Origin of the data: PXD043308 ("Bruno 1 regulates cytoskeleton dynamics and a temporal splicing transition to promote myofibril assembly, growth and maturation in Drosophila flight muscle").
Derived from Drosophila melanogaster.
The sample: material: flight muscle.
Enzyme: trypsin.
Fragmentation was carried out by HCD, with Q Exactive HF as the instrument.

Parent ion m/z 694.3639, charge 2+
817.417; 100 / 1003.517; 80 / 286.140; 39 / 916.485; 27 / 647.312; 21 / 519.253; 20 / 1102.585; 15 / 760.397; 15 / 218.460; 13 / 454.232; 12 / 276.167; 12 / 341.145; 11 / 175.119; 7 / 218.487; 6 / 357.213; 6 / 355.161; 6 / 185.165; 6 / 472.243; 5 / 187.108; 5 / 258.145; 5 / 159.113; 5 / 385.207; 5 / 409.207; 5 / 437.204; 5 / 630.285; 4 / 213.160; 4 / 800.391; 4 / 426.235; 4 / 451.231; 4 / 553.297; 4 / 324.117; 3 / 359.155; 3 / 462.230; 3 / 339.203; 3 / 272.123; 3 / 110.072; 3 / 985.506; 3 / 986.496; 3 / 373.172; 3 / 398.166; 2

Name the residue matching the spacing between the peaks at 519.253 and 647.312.
A difference of 128.059 is observed; it matches glutamine (Q), residue mass 128.059.

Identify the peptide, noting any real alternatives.
GDIVSVGLQGGETR
Match confidence: high, 99%
Lower-ranked matches: -

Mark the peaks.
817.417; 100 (y8+) / 1003.517; 80 (y10+) / 286.140; 39 (b3+) / 916.485; 27 (y9+) / 647.312; 21 (y6+) / 519.253; 20 (y5+) / 1102.585; 15 (y11+) / 760.397; 15 (y7+) / 218.460; 13 (?) / 454.232; 12 (b5-H2O+) / 276.167; 12 (y2+) / 341.145; 11 (?) / 175.119; 7 (y1+) / 218.487; 6 (?) / 357.213; 6 (a4+) / 355.161; 6 (?) / 185.165; 6 (int. IV-CO) / 472.243; 5 (b5+) / 187.108; 5 (int. VS) / 258.145; 5 (a3+) / 159.113; 5 (int. VS-CO) / 385.207; 5 (b4+) / 409.207; 5 (y8++) / 437.204; 5 (?) / 630.285; 4 (y6-NH3+) / 213.160; 4 (int. IV) / 800.391; 4 (y8-NH3+) / 426.235; 4 (?) / 451.231; 4 (?) / 553.297; 4 (b6-H2O+) / 324.117; 3 (?) / 359.155; 3 (?) / 462.230; 3 (y4+) / 339.203; 3 (?) / 272.123; 3 (?) / 110.072; 3 (?) / 985.506; 3 (y10-H2O+) / 986.496; 3 (y10-NH3+) / 373.172; 3 (?) / 398.166; 2 (?)

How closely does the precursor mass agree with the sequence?
Calculated m/z: 694.3624; error: +2.1 ppm.